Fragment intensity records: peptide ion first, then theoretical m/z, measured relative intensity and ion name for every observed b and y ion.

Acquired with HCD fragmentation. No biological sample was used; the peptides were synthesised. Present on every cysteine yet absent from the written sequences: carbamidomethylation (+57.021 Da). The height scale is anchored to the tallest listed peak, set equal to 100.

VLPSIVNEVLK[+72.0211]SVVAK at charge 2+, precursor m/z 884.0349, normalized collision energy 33
> (147.113 14) y1
> (213.160 20) b2
> (218.150 26) y2
> (310.213 2) b3
> (317.218 23) y3
> (397.245 36) b4
> (416.287 11) y4
> (458.297 1) y8(2+)
> (503.319 38) y5
> (510.329 5) b5
> (609.397 3) b6
> (703.435 33) y6
> (777.959 53) y14(2+)
> (816.519 55) y7
> (834.501 5) y15(2+)
> (852.483 14) b8
> (915.587 41) y8
> (951.551 1) b9
> (1044.630 35) y9
> (1158.673 100) y10
> (1257.741 79) y11
> (1370.825 17) y12
> (1457.857 20) y13
> (1554.910 29) y14

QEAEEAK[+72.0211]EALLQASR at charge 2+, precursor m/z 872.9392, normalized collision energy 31
> (175.119 18) y1
> (258.108 49) b2
> (262.151 28) y2
> (329.146 34) b3
> (333.188 48) y3
> (458.188 13) b4
> (461.247 58) y4
> (494.217 1) b8(2+)
> (544.309 4) y9(2+)
> (574.331 63) y5
> (579.828 1) y10(2+)
> (587.231 10) b5
> (642.820 1) b11(2+)
> (658.268 11) b6
> (687.415 40) y6
> (708.870 1) y12(2+)
> (744.389 1) y13(2+)
> (758.452 72) y7
> (858.384 3) b7
> (887.495 100) y8
> (987.427 2) b8
> (1058.464 2) b9
> (1087.611 72) y9
> (1158.648 78) y10
> (1171.548 3) b10
> (1284.632 1) b11
> (1287.690 43) y11
> (1416.733 27) y12
> (1487.770 41) y13
> (1570.760 1) b14
> (1616.813 2) y14

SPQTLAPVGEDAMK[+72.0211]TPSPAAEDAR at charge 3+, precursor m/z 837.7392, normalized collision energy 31
> (175.119 35) y1
> (181.095 2) y3(2+)
> (185.092 14) b2
> (246.156 71) y2
> (281.135 1) y5(2+)
> (313.151 14) b3
> (316.654 1) y6(2+)
> (361.183 4) y3
> (365.180 18) y7(2+)
> (408.696 3) y8(2+)
> (414.198 4) b4
> (457.222 11) y9(2+)
> (490.226 6) y4
> (507.746 10) y10(2+)
> (527.282 9) b5
> (561.263 9) y5
> (598.320 25) b6
> (632.300 4) y6
> (729.353 32) y7
> (794.441 20) b8
> (799.890 2) b15(2+)
> (816.385 12) y8
> (848.417 1) b16(2+)
> (913.437 100) y9
> (940.459 7) b18(2+)
> (957.449 9) y18(2+)
> (980.505 2) b10
> (1014.485 31) y10
> (1095.532 2) b11
> (1166.569 13) b12
> (1214.601 9) y11
> (1297.609 9) b13
> (1345.642 2) y12
> (1416.679 1) y13

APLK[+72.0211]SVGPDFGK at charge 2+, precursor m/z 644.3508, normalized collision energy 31
> (147.113 100) y1
> (169.097 47) b2
> (204.134 25) y2
> (282.181 5) b3
> (351.203 27) y3
> (466.230 6) y4
> (482.297 13) b4
> (560.306 4) y10(2+)
> (563.282 13) y5
> (569.329 3) b5
> (608.832 29) y11(2+)
> (620.304 35) y6
> (668.398 2) b6
> (719.372 12) y7
> (806.404 36) y8
> (937.499 8) b9
> (1006.520 28) y9
> (1084.567 3) b10
> (1119.604 10) y10
> (1216.657 2) y11

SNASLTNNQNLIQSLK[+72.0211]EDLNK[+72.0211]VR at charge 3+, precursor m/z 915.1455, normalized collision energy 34
> (175.119 47) y1
> (202.082 26) b2
> (273.119 15) b3
> (274.187 20) y2
> (360.151 6) b4
> (473.235 7) b5
> (474.303 15) y3
> (573.312 5) y8(2+)
> (574.283 5) b6
> (588.346 29) y4
> (701.430 37) y5
> (802.369 3) b8
> (816.457 51) y6
> (930.428 5) b9
> (945.500 100) y7
> (1044.470 9) b10
> (1145.616 98) y8
> (1157.555 16) b11
> (1258.700 27) y9
> (1328.699 6) y22(2+)
> (1345.732 49) y10
> (1473.791 37) y11
> (1586.875 10) y12
> (1699.959 3) y13

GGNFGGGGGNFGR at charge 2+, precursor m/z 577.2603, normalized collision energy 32
> (115.050 20) b2
> (175.119 42) y1
> (229.093 51) b3
> (232.140 9) y2
> (304.151 2) y6(2+)
> (376.162 7) b4
> (379.209 5) y3
> (433.183 4) b5
> (463.217 4) y10(2+)
> (490.204 5) b6
> (493.252 4) y4
> (547.226 1) b7
> (550.273 12) y5
> (607.295 19) y6
> (661.269 1) b9
> (664.316 26) y7
> (721.338 67) y8
> (778.359 100) y9
> (925.427 27) y10

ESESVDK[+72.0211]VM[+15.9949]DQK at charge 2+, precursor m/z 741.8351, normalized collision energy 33
> (147.113 11) y1
> (217.082 31) b2
> (275.171 22) y2
> (346.124 6) b3
> (390.198 23) y3
> (418.713 1) y6(2+)
> (433.157 4) b4
> (476.226 4) y7(2+)
> (525.760 1) y8(2+)
> (532.225 1) b5
> (537.234 50) y4
> (636.302 43) y5
> (647.252 1) b6
> (836.418 29) y6
> (847.368 2) b7
> (946.436 1) b8
> (951.445 100) y7
> (1050.514 26) y8
> (1137.546 32) y9
> (1266.588 6) y10
> (1353.620 1) y11

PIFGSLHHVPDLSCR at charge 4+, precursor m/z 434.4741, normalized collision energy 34
> (175.119 42) y1
> (211.144 26) b2
> (211.594 3) y3(2+)
> (335.150 30) y2
> (358.213 2) b3
> (376.708 3) b7(2+)
> (400.877 2) b11(3+)
> (415.234 2) b4
> (422.182 100) y3
> (445.238 20) b8(2+)
> (494.772 6) b9(2+)
> (502.266 2) b5
> (535.266 36) y4
> (615.350 4) b6
> (650.293 22) y5
> (747.345 17) y6
> (752.409 27) b7
> (846.414 5) y7
> (889.468 6) b8
> (983.473 3) y8
> (988.536 2) b9

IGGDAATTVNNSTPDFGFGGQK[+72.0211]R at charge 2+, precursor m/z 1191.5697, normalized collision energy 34
> (171.113 5) b2
> (175.119 29) y1
> (343.161 11) b4
> (375.235 9) y2
> (414.198 7) b5
> (485.235 9) b6
> (560.315 7) y4
> (617.337 24) y5
> (764.405 14) y6
> (821.426 28) y7
> (968.495 66) y8
> (1083.522 5) y9
> (1180.575 100) y10
> (1281.622 14) y11
> (1368.654 15) y12
> (1482.697 9) y13
> (1596.740 23) y14
> (1695.808 6) y15
> (1796.856 7) y16

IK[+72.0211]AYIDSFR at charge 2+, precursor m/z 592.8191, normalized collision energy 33
> (175.119 11) y1
> (314.207 21) b2
> (322.187 2) y2
> (385.245 10) b3
> (409.219 21) y3
> (432.229 1) b7(2+)
> (524.246 9) y4
> (536.277 4) y8(2+)
> (548.308 1) b4
> (637.330 13) y5
> (800.394 36) y6
> (871.431 100) y7
> (1071.547 24) y8

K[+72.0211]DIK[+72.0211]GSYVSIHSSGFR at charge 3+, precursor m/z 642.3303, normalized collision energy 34
> (175.119 19) y1
> (316.150 84) b2
> (345.670 28) y6(2+)
> (379.209 5) y3
> (387.206 1) b6(2+)
> (402.212 3) y7(2+)
> (429.234 49) b3
> (445.728 10) y8(2+)
> (466.241 18) y4
> (495.262 8) y9(2+)
> (553.273 65) y5
> (576.793 8) y10(2+)
> (620.309 7) y11(2+)
> (629.350 7) b4
> (648.820 31) y12(2+)
> (686.372 2) b5
> (690.332 86) y6
> (748.878 30) y13(2+)
> (773.404 4) b6
> (803.416 26) y7
> (805.420 9) y14(2+)
> (862.934 3) y15(2+)
> (890.448 100) y8
> (936.467 3) b7
> (989.516 34) y9
> (1035.536 2) b8
> (1152.580 14) y10
> (1239.612 9) y11
> (1296.633 41) y12
> (1496.749 4) y13